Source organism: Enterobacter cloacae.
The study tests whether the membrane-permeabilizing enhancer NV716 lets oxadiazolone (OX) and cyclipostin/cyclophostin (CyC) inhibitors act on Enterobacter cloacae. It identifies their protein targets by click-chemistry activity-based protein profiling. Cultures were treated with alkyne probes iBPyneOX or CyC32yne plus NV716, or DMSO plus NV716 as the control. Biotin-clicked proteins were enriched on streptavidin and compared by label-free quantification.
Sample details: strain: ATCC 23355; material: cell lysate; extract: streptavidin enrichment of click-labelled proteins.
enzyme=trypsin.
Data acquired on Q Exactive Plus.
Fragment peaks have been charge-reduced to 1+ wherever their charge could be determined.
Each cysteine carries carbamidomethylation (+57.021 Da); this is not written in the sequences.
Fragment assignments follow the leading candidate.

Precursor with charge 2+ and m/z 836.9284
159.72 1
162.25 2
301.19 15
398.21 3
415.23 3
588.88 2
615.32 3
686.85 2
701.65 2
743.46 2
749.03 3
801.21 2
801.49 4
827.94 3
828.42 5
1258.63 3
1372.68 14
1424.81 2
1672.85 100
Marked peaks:
301.19 y3
415.23 y4
615.32 y6
1258.63 b11
1372.68 b12
686.85 b12++
398.21 y4-NH3
827.94 p-H2O++
828.42 p-NH3++
1672.85 p
Peptide: SRDKTEEVIAENPGK
Posterior probability: 0.60
Could also be: -